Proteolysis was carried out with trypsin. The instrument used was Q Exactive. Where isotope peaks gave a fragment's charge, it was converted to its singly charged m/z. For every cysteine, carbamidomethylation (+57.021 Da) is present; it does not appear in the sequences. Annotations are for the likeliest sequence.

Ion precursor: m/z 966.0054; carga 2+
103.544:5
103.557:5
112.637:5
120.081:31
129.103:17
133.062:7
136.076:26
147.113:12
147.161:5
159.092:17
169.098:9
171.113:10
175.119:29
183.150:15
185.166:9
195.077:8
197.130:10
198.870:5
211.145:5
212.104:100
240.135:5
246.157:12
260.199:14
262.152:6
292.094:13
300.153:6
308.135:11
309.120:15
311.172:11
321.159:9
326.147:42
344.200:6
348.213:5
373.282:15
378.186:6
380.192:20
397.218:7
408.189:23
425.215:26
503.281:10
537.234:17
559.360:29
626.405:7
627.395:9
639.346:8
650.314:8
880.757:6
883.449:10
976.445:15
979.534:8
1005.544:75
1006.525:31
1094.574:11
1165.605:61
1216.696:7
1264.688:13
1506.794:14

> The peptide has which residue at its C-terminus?
Residue: lysine (K).

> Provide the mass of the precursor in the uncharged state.
(m/z − 1.00728) × 2 = 1929.996 Da.

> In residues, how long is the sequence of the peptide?
The peptide has 16 residues.

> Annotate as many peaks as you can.
120.081 [Imm-F], 129.103 [y(1)-H2O], 147.113 [y(1)], 159.092 [Imm-W], 171.113 [int VA], 195.077 [b(2)-NH3], 212.104 [b(2)], 260.199 [y(2)], 308.135 [b(3)-H2O], 309.120 [b(3)-NH3], 311.172 [int PNV], 326.147 [b(3)], 373.282 [y(3)], 397.218 [a(4)], 408.189 [b(4)-NH3], 425.215 [b(4)], 537.234 [b(5)-NH3], 559.360 [y(4)], 650.314 [b(6)-NH3], 979.534 [y(7)], 1094.574 [y(8)], 1165.605 [y(9)], 1264.688 [y(10)], 1506.794 [y(12)]

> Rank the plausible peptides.
NPNVELVADCLFWLIK (0.99)